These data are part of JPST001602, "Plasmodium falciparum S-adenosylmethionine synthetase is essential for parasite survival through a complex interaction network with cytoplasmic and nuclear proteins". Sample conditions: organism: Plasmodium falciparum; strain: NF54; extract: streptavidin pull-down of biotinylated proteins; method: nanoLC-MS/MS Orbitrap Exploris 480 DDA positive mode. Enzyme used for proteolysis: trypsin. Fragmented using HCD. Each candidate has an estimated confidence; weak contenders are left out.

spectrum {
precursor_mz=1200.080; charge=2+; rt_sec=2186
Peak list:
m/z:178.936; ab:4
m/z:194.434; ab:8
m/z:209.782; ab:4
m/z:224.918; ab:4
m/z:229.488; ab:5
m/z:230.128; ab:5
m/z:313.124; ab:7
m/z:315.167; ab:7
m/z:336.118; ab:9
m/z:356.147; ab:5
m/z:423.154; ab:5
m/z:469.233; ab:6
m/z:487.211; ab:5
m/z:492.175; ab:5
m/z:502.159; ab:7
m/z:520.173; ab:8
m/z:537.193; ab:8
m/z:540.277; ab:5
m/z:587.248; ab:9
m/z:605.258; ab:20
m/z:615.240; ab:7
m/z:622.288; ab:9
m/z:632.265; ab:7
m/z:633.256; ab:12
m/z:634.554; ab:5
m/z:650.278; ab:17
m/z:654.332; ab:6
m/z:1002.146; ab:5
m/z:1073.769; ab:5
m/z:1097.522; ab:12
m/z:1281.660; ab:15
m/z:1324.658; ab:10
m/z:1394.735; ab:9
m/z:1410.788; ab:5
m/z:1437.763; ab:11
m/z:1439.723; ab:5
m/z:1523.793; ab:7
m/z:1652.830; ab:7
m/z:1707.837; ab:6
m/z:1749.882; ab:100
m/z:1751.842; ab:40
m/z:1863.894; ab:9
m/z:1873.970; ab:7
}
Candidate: YGDSNLPEEIAIRPTSETIMY (confident)
Molecular formula: C105H163N25O37S; Bond coverage: 10 of 20; Precursor neutral mass: 2398.145 Da
Peak identities:
m/z 313.12: y2
m/z 315.17: int(SNL)
m/z 336.12: b3
m/z 356.15: int(PEE)
m/z 423.15: b4
m/z 469.23: int(LPEE)
m/z 520.17: b5-NH3
m/z 537.19: b5
m/z 622.29: a6
m/z 632.27: b6-H2O
m/z 633.26: b6-NH3
m/z 650.28: b6
m/z 1097.52: y9
m/z 1281.66: y11
m/z 1394.74: y12
m/z 1523.79: y13
m/z 1652.83: y14
m/z 1749.88: y15